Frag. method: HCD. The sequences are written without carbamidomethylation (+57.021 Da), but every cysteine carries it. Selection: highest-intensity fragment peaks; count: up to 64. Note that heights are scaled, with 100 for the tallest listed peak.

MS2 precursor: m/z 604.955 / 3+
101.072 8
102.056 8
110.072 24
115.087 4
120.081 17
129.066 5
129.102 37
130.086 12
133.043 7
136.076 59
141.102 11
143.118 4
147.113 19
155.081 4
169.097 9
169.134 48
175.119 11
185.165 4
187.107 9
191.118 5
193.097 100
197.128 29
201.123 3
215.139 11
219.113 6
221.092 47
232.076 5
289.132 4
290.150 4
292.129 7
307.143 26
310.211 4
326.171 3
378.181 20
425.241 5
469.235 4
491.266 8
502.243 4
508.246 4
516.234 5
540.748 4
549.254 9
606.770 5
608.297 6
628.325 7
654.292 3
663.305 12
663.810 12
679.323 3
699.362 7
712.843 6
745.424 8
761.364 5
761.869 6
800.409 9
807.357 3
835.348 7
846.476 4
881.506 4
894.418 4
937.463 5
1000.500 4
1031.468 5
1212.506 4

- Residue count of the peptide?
  16 amino acid residues.

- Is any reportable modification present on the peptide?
  Nope.

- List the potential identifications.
  GYAPVLDCHTAHIACK (99%)

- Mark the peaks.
  y1: 147.113
y2: 307.143
y3: 378.181
y4: 491.266
y5: 628.325
y6: 699.362
y7: 800.409
y8: 937.463
y8++: 469.235
y9++: 549.254
y10++: 606.770
y11++: 663.305
y12++: 712.843
y13++: 761.364
b2: 221.092
b3: 292.129
y1-H2O: 129.102
y1-NH3: 130.086
y2-H2O: 289.132
a2: 193.097
internal-AP-CO: 141.102
internal-AP: 169.097
internal-PV-CO: 169.134
internal-PV: 197.128
internal-AC: 232.076
internal-PVL: 310.211
internal-PVLD: 425.241
immonium H: 110.072
immonium C(cam): 133.043
immonium Y: 136.076
y11++ isotope: 663.810
y13++ isotope: 761.869

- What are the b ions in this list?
  b2 and b3.

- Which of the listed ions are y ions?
  y1, y2, y3, y4, y5, y6, y7, y8, y9, y10, y11, y12 and y13.